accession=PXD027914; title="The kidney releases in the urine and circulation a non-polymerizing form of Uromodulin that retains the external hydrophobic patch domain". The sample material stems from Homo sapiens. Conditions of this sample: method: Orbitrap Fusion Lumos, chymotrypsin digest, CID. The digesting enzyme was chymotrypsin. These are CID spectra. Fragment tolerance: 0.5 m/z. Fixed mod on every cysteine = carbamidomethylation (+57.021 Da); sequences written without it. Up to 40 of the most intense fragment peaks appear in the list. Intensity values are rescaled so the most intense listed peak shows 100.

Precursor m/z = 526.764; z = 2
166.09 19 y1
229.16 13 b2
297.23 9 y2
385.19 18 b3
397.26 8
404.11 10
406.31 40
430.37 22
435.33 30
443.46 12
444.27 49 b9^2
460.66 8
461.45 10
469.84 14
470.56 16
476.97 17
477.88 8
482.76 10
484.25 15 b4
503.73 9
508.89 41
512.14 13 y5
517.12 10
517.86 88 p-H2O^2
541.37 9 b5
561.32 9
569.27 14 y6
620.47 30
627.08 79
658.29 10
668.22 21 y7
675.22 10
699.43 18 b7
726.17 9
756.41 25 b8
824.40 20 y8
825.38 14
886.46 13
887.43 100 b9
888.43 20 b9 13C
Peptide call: N[+0.9840]IRVGGTGMF
Probability correct: 0.90
Calculated mass: 1051.5121 Da
Matched intensity: 51%
Bond coverage: 7 of 9
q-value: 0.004
From protein: Uromodulin (UMOD, P07911)
Protein positions: 447-456
Taxon: Homo sapiens
Measured neutral mass: 1051.513 Da
Order taken from the database: N1-I2, G6-T7